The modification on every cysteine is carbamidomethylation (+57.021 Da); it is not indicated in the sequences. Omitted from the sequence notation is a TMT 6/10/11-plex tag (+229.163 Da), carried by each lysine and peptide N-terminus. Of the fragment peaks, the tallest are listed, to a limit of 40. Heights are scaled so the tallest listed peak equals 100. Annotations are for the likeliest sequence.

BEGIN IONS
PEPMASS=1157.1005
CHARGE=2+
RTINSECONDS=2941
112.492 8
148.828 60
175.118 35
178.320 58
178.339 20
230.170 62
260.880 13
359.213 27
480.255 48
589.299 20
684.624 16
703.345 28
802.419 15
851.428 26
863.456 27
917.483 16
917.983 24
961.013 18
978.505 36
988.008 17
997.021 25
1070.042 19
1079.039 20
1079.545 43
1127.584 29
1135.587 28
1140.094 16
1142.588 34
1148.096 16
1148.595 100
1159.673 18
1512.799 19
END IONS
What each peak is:
m/z 175.12: y1 +R
m/z 480.26: y4 +SAF
m/z 851.43: y7 +EIE
m/z 359.21: b1 +E
m/z 589.30: b3 +TE
m/z 703.35: b4 +N
m/z 802.42: b5 +V
m/z 1159.67: b6 +K
m/z 917.48: b12++
m/z 1070.04: b15++ +SAF
m/z 988.01: b14-NH3++
m/z 1148.10: precursor-H2O++
m/z 1148.60: precursor-NH3++
m/z 230.17: cleaved tag
m/z 917.98: b12++ iso1
Proposed sequence: ETENVKSSEEIESAFR [99%]
Modified residues: only the fixed ones
Intensity explained: 50%
Bonds covered: 8 of 15
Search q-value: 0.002
Neutral mass: 2312.186 Da

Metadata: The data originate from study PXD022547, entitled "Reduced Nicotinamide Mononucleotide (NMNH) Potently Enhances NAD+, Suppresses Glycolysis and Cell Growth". Organism: Homo sapiens. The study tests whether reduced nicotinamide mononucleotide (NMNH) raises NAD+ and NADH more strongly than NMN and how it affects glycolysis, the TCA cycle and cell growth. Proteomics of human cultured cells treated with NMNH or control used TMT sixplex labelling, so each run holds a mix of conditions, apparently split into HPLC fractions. Enzymatic digestion was performed using trypsin. Run on Orbitrap Fusion Lumos, fragmented with HCD.